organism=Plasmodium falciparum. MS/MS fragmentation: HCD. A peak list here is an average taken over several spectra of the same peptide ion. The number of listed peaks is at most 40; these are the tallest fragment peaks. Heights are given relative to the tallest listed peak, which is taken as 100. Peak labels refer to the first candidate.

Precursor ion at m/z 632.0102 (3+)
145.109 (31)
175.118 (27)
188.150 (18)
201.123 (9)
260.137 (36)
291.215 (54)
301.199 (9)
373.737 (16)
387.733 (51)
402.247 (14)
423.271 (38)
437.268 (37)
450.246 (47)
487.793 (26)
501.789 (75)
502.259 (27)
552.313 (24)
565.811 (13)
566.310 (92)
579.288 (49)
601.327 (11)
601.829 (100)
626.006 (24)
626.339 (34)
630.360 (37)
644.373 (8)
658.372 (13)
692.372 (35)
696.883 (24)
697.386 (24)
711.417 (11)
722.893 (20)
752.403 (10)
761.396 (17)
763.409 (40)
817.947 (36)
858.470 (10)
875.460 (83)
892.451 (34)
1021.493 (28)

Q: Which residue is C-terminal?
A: Arginine (R).

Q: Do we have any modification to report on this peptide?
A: Yes, as follows: an iTRAQ 4-plex tag on the N-terminus and an iTRAQ 4-plex tag on K4.

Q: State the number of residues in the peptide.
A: The peptide has 13 residues.

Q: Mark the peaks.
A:
175.118 → y1
450.246 → y3
579.288 → y4
692.372 → y5
763.409 → y6
892.451 → y7
1021.493 → y8
696.883 → y10++
817.947 → y12++
260.137 → b1
502.259 → b3
387.733 → b4++
437.268 → b5++
501.789 → b6++
566.310 → b7++
601.829 → b8++
658.372 → b9++
722.893 → b10++
752.403 → y11-H2O++
626.006 → parent-H2O+++
626.339 → parent-NH3+++
402.247 → int(EK[iTRAQ4plex])
630.360 → int(EK[iTRAQ4plex]VE)
145.109 → tag ion
697.386 → y10++ 13C

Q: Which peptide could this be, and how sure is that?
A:
- [iTRAQ4plex]-DIEK[iTRAQ4plex]VEEAIEFQR (confidence 0.99)

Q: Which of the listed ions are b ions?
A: b1, b3, b4, b5, b6, b7, b8, b9 and b10.

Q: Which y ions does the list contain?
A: y1, y3, y4, y5, y6, y7, y8, y10 and y12.

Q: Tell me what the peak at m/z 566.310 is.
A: At m/z 566.310: b7++, corresponding to the first 7 residues (DIEKVEE), charge 2+.